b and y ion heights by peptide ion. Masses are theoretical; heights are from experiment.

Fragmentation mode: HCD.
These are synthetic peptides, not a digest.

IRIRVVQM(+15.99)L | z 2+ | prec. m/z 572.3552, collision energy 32
132.102 5 y1
270.192 9 b2
279.137 7 y2
369.261 6 b6^2+
407.196 2 y3
433.290 15 b7^2+
506.808 12 b8^2+
515.813 100 y8^2+
539.378 3 b4
737.514 2 b6
761.434 1 y6
865.573 2 b7
874.518 6 y7

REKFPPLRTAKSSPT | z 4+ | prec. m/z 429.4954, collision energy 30
120.066 4 y1
207.627 1 b3^2+
217.118 44 y2
281.161 44 b4^2+
286.151 10 b2
304.150 5 y3
329.687 18 b5^2+
385.556 34 y11^3+
414.246 56 b3
424.235 2 y8^2+
434.579 1 y12^3+
471.277 2 b12^3+
480.777 3 y9^2+
500.288 11 b13^3+
520.291 8 y14^3+
529.304 87 y10^2+
561.314 26 b4
563.330 2 b9^2+
577.830 100 y11^2+
651.364 3 y12^2+
662.896 3 b11^2+
1057.600 4 y10

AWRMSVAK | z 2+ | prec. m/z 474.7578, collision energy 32
147.113 82 y1
218.150 49 y2
258.124 6 b2
316.652 5 b5^2+
317.218 4 y3
404.250 5 y4
414.225 12 b3
439.239 9 y7^2+
535.291 6 y5
545.265 6 b4
632.297 45 b5
731.366 100 b6
802.403 100 b7
877.471 2 y7

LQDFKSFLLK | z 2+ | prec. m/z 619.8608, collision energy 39
147.113 100 y1
242.150 30 b2
260.197 60 y2
357.177 32 b3
373.281 19 y3
441.776 6 y7^2+
499.289 7 y8^2+
520.349 21 y4
563.319 5 y9^2+
607.381 47 y5
719.372 6 b6
735.476 30 y6
866.441 14 b7
882.545 29 y7
997.572 54 y8
1125.630 6 y9

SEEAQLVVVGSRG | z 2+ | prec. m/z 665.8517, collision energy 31
217.082 59 b2
232.140 2 y2
319.172 6 y3
346.124 36 b3
376.194 51 y4
417.162 20 b4
475.262 47 y5
545.220 12 b5
574.331 87 y6
658.304 15 b6
673.399 100 y7
757.373 9 b7
786.483 71 y8
856.441 4 b8
914.542 44 y9
985.579 30 y10
1114.621 17 y11